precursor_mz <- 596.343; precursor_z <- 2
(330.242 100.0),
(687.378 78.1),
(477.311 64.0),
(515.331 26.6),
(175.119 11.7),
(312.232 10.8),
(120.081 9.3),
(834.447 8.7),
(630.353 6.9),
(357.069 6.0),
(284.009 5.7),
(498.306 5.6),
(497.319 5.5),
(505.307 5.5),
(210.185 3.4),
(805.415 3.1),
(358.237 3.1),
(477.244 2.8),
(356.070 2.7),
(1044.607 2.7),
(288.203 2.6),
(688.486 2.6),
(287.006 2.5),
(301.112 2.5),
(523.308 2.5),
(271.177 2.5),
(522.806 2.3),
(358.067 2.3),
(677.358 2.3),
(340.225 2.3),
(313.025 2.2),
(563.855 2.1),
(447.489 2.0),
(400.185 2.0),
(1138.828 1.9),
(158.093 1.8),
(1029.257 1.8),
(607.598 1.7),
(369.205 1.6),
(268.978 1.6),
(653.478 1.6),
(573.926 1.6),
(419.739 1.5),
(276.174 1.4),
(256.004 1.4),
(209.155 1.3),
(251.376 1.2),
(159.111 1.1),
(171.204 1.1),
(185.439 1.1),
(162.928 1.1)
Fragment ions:
y1 +R 175.119
y2 +L 288.203
y9 1044.607
y9²⁺ 522.806
y1-NH3 158.093
y2-NH3 271.177
imm F 120.081
y9²⁺ isotope 523.308
Top hit: FPLFGDVKLR - high, 85%
Modified residues: none
Elemental formula: C58H90N14O13
Bond coverage: 3 of 9
Order not fixed by the main ion series: P2-K8

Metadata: The sample is from Homo sapiens. Precursor fragmentation: HCD.